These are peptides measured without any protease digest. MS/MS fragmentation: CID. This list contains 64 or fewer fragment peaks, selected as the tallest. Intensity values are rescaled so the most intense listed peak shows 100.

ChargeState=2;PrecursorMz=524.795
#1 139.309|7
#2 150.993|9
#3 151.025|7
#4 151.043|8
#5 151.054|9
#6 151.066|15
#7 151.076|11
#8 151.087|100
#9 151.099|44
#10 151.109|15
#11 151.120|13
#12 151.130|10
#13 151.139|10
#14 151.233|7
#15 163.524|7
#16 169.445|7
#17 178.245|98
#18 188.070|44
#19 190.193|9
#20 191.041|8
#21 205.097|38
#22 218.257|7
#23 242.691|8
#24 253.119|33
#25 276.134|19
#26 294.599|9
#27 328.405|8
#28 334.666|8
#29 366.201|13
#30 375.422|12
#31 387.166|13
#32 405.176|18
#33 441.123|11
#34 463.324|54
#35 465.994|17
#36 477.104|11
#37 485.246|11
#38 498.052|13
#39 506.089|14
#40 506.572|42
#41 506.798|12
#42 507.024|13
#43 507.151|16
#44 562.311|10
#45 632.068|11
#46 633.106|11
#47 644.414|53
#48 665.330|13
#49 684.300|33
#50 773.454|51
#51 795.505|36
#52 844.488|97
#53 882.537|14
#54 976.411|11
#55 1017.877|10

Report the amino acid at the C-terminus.
The residue is tryptophan (W).

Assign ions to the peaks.
mz,ion
205.097,y1
276.134,y2
387.166,y3-H2O
405.176,y3
644.414,b6
665.330,y5
773.454,b7
844.488,b8

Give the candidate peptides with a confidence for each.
{"AALKFLEAW": "high, 99%"}

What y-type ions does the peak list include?
y1, y2, y3 and y5.